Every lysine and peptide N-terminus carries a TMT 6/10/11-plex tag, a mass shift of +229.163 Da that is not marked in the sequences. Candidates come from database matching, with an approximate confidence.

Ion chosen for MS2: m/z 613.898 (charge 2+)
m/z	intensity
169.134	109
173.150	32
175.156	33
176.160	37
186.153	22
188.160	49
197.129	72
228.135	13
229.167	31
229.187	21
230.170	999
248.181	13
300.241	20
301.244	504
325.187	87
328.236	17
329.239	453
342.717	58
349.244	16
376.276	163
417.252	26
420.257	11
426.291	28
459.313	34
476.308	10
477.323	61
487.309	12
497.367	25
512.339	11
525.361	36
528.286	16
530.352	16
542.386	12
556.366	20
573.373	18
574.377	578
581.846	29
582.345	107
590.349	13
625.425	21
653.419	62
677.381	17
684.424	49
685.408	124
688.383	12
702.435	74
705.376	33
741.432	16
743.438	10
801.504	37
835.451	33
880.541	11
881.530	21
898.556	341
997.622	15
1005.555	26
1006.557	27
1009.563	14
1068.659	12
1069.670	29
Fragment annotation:
376.276: y1 +K
477.323: y2 +T
574.377: y3 +P
702.435: y4 +Q
801.504: y5 +V
898.556: y6 +P
329.239: b1 +V
426.291: b2 +P
525.361: b3 +V
653.419: b4 +Q
459.313: y2-H2O
556.366: y3-H2O
684.424: y4-H2O
685.408: y4-NH3
342.717: y4-H2O(2+)
880.541: y6-H2O
881.530: y6-NH3
301.244: a1
497.367: a3
625.425: a4
169.134: internal PV-CO
197.129: internal PV
228.135: internal VQ
325.187: internal PVQ
230.170: intact tag
Best candidate: VPVQPTK
Estimated confidence: secure, 99%
Elemental formula: C51[13C]8H101N11[15N]2O14
Monoisotopic mass: 1225.7800 Da
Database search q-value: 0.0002
Source protein: G2/mitotic-specific cyclin-B2 (CCNB2, O95067)
Residues: 58-64
Residues whose order the peaks leave open: none

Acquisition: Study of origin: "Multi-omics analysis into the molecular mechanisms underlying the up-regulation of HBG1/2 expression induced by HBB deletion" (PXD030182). In terms of species, the sample is from Homo sapiens. Recorded for this sample: strain: HUDEP2; material: cells; mixed conditions: wild type and HBB knockout. Digestion protease: trypsin. Acquired on LTQ Orbitrap with HCD.